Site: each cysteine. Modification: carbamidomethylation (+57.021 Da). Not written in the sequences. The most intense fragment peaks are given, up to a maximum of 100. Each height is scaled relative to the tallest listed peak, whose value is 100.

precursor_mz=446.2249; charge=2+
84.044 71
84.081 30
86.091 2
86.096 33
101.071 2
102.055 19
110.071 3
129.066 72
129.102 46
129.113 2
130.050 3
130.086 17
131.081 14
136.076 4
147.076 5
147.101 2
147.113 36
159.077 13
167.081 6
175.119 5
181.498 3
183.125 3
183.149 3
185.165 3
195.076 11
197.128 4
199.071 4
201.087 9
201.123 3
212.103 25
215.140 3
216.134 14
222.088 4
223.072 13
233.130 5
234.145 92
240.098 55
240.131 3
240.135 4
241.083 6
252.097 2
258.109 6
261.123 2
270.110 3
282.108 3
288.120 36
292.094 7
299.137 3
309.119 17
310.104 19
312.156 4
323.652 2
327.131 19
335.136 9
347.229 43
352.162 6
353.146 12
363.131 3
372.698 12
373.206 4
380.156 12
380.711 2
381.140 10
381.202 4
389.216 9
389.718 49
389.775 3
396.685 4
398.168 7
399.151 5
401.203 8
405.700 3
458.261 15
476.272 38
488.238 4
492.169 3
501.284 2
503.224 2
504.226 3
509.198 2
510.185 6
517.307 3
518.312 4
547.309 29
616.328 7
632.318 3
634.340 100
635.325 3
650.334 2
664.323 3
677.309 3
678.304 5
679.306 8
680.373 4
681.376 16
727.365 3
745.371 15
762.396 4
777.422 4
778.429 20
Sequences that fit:
  EQSAEISK: 0.99
PTMs: none | Elemental formula: C36H62N10O16 | Matched intensity: 62% | Backbone bonds with an ion: 7 of 7 | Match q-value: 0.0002 | Observed mass: 890.435 Da | Residues the ladder does not order: none
Peak identities: 84.044 [E-H2O immonium], 84.081 [K-NH3 immonium], 86.096 [L/I immonium], 101.071 [Q immonium], 102.055 [a1], 129.102 [y1-H2O], 130.086 [y1-NH3], 131.081 [internal SA-CO], 147.113 [y1], 159.077 [internal SA], 201.087 [internal AE], 201.123 [internal IS], 216.134 [y2-H2O], 234.145 [y2], 240.098 [b2-H2O], 241.083 [b2-NH3], 258.109 [b2], 270.110 [internal SAE-H2O], 288.120 [internal SAE], 327.131 [b3-H2O], 347.229 [y3], 372.698 [y7-H2O++], 398.168 [b4-H2O], 399.151 [b4-NH3], 401.203 [internal SAEI], 458.261 [y4-H2O], 476.272 [y4], 547.309 [y5], 616.328 [y6-H2O], 634.340 [y6], 745.371 [y7-NH3], 762.396 [y7]

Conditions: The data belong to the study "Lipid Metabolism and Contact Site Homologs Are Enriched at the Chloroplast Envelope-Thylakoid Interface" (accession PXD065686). The biological source of the sample is Lathyrus oleraceus. The sample: material: chloroplast membrane fraction; extract: sucrose gradient membrane fraction, in-gel tryptic digest. For digestion, trypsin was used. MS/MS acquired on Orbitrap Eclipse.